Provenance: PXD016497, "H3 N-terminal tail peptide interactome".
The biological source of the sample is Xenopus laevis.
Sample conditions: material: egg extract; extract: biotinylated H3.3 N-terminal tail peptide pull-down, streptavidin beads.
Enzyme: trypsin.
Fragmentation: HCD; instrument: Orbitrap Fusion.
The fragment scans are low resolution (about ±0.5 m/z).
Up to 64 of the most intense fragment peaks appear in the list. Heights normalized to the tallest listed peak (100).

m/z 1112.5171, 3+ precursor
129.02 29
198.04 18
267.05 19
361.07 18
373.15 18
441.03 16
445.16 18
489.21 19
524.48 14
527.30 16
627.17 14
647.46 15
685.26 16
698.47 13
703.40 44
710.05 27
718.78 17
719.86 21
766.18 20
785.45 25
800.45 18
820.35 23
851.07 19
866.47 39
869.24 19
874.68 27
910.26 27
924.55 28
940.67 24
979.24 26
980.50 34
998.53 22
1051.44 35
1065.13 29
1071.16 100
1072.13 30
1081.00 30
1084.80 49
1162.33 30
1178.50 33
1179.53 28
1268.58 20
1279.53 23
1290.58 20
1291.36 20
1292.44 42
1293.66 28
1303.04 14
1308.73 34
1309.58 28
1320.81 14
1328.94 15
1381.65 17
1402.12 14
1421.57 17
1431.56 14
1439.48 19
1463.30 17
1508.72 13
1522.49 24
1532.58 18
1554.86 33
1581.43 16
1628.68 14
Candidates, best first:
  MYEQQRDNLNQQSFNMEQANYTIQTLK	high, 99%
Chemical formula: C141H219N41O49S2
Calculated monoisotopic mass: 3334.5347 Da
Mass error: -1.6 ppm
Bonds covered: 11 of 26
Order not shown by the fragments: M1-Q5, R6-N10, Q11-S13, F14-N15, E17-Q18, T22-I23, T25-K27
What each peak is: y3+ = 361.07 | y4+ = 489.21 | y6+ = 703.40 | y7+ = 866.47 | y8+ = 980.50 | y9+ = 1051.44 | y11+ = 1308.73 | y12+ = 1439.48 | y14++ = 851.07 | y22++ = 1328.94 | b10+ = 1292.44 | y1-H2O+ = 129.02 | y11-H2O+ = 1290.58 | a2+ = 267.05 | b9+ or b19++ = 1178.50 | y11+ isotope = 1309.58